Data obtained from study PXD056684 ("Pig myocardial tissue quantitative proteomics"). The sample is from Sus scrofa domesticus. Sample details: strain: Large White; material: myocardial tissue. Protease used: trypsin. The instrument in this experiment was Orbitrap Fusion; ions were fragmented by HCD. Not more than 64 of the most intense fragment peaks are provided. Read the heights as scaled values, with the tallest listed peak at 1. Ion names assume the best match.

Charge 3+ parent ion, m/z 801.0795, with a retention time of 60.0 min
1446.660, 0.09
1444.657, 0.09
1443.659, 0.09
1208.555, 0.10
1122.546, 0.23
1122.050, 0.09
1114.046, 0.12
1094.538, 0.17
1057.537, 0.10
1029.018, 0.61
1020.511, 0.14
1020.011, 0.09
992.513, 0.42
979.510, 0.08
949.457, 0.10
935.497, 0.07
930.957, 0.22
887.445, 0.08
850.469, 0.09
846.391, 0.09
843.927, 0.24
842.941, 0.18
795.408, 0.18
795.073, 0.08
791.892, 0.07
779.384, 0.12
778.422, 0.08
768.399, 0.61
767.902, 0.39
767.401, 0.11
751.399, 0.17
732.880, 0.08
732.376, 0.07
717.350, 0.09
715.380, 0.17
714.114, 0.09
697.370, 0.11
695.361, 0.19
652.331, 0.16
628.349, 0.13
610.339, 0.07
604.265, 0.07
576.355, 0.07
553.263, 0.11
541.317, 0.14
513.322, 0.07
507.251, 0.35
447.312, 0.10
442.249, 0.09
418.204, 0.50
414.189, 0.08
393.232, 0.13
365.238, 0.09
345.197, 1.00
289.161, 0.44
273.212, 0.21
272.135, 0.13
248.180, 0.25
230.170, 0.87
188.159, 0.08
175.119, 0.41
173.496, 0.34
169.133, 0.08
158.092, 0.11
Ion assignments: 175.119 y1 +R; 289.161 y2 +N; 418.204 y3 +E; 604.265 y5 +AD; 717.350 y6 +L; 846.391 y7 +E; 695.361 y10++ +GK[+229.1629]E; 795.408 y12++ +AE; 843.927 y13++ +P; 887.445 y14++ +S; 930.957 y15++ +S; 1029.018 y17++ +PV; 345.197 b1 +[+229.1629]-D; 442.249 b2 +P; 541.317 b3 +V; 628.349 b4 +S; 715.380 b5 +S; 778.422 b11++; 842.941 b12++ +E; 992.513 b15++ +LAD; 158.092 y1-NH3; 272.135 y2-NH3; 1020.011 y17-H2O++; 1020.511 y17-NH3++; 610.339 b4-H2O; 697.370 b5-H2O; 513.322 a3; 795.073 prec-H2O+++; 230.170 cleaved tag
Assignment: [+229.1629]-DPVSSPAEGK[+229.1629]EELADENR
Conf.: high
PTMs: a TMT 6/10/11-plex tag on the N-terminus and a TMT 6/10/11-plex tag on K10; Molecular formula: C95[13C]8H167N25[15N]2O38; Bonds covered: 13 of 17; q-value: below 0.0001; Neutral mass: 2400.217 Da